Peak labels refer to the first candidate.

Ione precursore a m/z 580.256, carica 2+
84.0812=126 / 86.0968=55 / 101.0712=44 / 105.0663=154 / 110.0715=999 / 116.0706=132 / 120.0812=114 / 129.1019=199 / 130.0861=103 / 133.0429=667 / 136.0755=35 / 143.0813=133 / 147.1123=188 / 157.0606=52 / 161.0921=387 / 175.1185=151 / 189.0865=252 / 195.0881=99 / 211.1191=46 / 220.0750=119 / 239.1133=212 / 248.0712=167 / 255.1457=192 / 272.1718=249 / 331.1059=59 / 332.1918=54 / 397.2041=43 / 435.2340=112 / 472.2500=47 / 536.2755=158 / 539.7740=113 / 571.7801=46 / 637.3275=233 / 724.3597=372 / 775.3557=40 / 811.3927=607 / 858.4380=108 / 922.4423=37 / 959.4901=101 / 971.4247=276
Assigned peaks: 133.04: C(cam) immonium, 136.08: Y immonium, 161.09: a2+, 175.12: y1+, 189.09: b2+, 220.08: internal SC[Carbamidomethyl]-CO, 248.07: internal SC[Carbamidomethyl], 255.15: y2-NH3+, 272.17: y2+, 331.11: b3-H2O+, 435.23: y3+, 637.33: y5+, 724.36: y6+, 811.39: y7+, 971.42: y8+
Rank 1: TSC[Carbamidomethyl]SSTTYPR - 99%
Modifications: carbamidomethylation on C3
Elemental formula: C46H74N14O19S
Share of listed intensity explained: 53%
Cleavages seen: 7 of 9
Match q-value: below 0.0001
Order not fixed by the main ion series: T1-S2

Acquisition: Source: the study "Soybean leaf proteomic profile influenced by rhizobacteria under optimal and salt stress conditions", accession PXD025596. Material from Glycine max was analysed. Proteolytic enzyme: trypsin. Acquired on Q Exactive HF.